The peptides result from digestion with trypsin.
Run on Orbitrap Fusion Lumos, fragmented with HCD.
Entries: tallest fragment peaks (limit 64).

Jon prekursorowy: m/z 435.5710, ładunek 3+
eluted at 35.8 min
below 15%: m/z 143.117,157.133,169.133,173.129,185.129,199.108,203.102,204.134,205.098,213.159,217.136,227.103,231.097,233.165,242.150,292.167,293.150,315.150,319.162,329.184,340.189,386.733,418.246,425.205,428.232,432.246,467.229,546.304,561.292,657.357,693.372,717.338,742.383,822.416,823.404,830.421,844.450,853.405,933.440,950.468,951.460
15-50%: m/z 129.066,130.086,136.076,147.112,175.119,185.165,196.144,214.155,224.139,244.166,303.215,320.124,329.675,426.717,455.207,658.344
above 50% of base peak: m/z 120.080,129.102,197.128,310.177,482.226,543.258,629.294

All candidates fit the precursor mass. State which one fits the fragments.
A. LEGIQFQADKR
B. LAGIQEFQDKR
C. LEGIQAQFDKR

B; LAGIQEFQDKR. Matches (b and y ions) = 3 for A, 9 for B and 4 for C.

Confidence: 99%
Labelled peaks: 120.080 -> imm F | 157.133 -> a2 | 175.119 -> y1 | 185.129 -> b2 | 214.155 -> a3 | 224.139 -> b3-H2O | 242.150 -> b3 | 303.215 -> y2 | 418.246 -> y3 | 467.229 -> y7-NH3^2+ | 546.304 -> y4 | 693.372 -> y5 | 742.383 -> b7-NH3 | 822.416 -> y6 | 933.440 -> y7-NH3 | 950.468 -> y7